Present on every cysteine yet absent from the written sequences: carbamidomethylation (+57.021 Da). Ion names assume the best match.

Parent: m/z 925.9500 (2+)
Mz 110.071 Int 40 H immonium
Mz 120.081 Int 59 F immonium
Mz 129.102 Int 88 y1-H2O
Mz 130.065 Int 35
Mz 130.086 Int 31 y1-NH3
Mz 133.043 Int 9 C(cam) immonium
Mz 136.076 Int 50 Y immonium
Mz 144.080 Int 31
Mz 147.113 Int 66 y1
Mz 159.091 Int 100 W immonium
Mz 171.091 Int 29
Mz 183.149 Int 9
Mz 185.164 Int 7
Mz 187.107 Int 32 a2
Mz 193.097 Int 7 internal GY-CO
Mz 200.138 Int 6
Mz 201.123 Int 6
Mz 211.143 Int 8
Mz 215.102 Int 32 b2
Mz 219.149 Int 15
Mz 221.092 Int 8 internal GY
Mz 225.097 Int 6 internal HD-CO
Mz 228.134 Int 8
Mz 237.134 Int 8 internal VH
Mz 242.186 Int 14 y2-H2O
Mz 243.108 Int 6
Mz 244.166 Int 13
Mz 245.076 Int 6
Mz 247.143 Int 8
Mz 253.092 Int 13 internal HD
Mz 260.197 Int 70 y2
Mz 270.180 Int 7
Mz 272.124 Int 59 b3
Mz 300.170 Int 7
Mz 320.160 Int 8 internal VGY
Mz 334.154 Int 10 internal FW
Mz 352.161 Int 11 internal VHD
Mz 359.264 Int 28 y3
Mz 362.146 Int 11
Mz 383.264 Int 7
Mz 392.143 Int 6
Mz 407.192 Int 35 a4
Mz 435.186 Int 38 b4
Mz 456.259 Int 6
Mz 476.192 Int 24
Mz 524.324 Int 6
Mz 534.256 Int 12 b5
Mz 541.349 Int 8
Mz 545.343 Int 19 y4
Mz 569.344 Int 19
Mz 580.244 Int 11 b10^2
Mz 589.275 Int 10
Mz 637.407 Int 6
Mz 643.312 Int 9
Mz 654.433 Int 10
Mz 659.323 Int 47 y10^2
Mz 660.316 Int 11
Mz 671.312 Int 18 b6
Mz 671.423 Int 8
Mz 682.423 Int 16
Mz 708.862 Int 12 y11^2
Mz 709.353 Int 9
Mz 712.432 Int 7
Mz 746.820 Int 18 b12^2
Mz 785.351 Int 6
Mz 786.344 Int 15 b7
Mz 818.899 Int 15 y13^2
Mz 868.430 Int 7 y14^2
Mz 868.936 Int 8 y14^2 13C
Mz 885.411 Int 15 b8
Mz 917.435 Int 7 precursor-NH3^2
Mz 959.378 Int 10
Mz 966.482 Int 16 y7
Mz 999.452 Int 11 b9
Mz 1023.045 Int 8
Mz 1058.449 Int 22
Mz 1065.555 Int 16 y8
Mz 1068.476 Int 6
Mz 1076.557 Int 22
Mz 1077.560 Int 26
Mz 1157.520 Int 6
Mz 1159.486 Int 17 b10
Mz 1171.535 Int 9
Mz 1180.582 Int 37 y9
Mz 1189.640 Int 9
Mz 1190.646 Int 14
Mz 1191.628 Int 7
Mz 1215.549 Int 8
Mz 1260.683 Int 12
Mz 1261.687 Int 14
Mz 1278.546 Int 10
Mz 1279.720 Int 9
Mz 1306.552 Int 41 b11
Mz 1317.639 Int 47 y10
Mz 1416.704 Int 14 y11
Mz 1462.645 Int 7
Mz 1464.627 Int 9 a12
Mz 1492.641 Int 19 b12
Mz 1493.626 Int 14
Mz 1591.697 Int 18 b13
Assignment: DVGYVHDVNCFWVIK - 99%
Intensity explained: 68%; Bond coverage: 14 of 14; Source protein: Cubilin (CUBN, O60494); Organism: Homo sapiens; Neutral mass: 1849.885 Da

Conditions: The sample material stems from Homo sapiens. The sample: material: urine; clinical group: healthy; extract: protein fraction (ultrafiltration retentate, digested); fraction: fraction 6; method: LC-MS/MS, Q Exactive. Which fragmentation method? HCD.